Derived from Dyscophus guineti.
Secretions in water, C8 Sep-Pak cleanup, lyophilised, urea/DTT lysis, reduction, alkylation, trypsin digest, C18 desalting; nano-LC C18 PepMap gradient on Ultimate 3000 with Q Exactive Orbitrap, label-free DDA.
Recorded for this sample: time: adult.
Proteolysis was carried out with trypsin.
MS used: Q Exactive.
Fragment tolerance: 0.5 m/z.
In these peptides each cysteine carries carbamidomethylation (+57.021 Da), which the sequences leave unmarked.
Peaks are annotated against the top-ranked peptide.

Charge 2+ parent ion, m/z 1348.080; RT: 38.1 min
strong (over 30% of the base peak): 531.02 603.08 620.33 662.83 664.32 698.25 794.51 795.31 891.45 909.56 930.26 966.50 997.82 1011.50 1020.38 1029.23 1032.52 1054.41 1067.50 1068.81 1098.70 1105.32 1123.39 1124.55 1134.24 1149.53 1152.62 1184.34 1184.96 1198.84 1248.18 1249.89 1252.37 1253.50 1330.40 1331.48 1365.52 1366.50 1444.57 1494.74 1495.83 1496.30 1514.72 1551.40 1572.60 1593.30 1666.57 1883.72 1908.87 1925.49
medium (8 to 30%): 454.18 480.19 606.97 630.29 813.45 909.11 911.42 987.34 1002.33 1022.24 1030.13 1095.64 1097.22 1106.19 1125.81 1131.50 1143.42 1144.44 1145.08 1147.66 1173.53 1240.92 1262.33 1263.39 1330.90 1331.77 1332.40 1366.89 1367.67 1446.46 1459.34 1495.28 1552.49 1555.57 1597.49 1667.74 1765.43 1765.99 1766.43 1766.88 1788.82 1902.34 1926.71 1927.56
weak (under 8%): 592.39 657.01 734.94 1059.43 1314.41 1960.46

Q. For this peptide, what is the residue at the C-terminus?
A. Tyrosine (Y).

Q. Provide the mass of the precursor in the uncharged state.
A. That works out to 2694.145 Da: (m/z − 1.00728) × 2.

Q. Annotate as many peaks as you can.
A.
y5+	657.01
y7+ +CL	930.26
y8+ +V	1029.23
y11+ +EGD	1330.40
y13+ +EI	1572.60
b8+	909.11
b10+ +TL	1123.39
b11+ +E	1252.37
b12+ +I	1365.52
b13+ +E	1494.74
b14+ +G	1551.40
b15+ +D	1666.57
b16+ +V	1765.43
b20++	1143.42
b10-H2O+	1105.32
y8+ 13C	1030.13
b10-H2O+ 13C	1106.19
b11+ 13C	1253.50
b12+ 13C	1366.50
b14+ 13C	1552.49
b15+ 13C	1667.74

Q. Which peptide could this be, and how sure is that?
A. HNQDDAIDTLEIEGDVCLSCVEY
Reliability: 0.99

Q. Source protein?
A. Galectin (A0AAU7BBU7), residues 123 to 145.

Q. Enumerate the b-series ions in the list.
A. b8, b10, b11, b12, b13, b14, b15, b16 and b20.

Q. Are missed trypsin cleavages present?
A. There are none.

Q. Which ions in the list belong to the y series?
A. y5, y7, y8, y11 and y13.